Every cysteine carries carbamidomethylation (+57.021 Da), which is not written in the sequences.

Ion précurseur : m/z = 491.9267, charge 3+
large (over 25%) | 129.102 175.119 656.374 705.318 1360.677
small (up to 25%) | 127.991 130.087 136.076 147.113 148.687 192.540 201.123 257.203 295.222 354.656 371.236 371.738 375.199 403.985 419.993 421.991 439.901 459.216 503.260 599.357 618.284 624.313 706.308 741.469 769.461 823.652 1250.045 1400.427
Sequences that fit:
* ILRTDGLSDQAER (0.99)
Modifications: none
Intensity explained: 55%
Bond coverage: 9 of 12
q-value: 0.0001
Precursor neutral mass: 1472.758 Da
Annotation:
y(1)	175.119
y(3)	375.199
y(4)	503.260
y(5)	618.284
y(6)	705.318
y(11)^2+	624.313
y(12)	1360.677
b(5)	599.357
b(6)	656.374
b(7)	769.461
LS internal	201.123

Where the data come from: Species in the dataset: Spodoptera frugiperda and Trichoplusia ni. The sample: strain: High Five; material: cells; extract: tryptic peptides, high pH reversed-phase prefractionated; method: MaxQuant Andromeda peak list, HCD FTMS. Cleaved with trypsin. Multiply charged fragments may be listed at their singly charged m/z, since the data were charge-deconvoluted.